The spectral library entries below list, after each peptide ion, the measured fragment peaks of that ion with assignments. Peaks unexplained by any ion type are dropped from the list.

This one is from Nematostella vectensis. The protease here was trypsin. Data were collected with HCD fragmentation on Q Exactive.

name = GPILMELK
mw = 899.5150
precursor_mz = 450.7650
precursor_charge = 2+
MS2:
70.066, 264 P immonium
84.045, 41 E-H2O immonium
84.081, 48 K-NH3 immonium
86.097, 999 L/I immonium
102.055, 45 E immonium
104.053, 19 M immonium
127.087, 489 a2
129.102, 128 y1-H2O
130.086, 41 y1-NH3
147.113, 97 y1
155.082, 615 b2
183.149, 82 internal PI-CO
211.145, 13 internal PI
227.175, 14 internal IL
240.170, 97 a3
245.132, 24 internal LM
260.197, 153 y2
261.090, 67 internal ME
268.166, 99 b3
358.214, 14 internal ILM
371.228, 44 y3-H2O
374.174, 75 internal LME
389.240, 43 y3
422.255, 24 y7^2+
487.259, 24 internal ILME
520.279, 125 y4
633.361, 228 y5
746.448, 115 y6
Reliability: very strong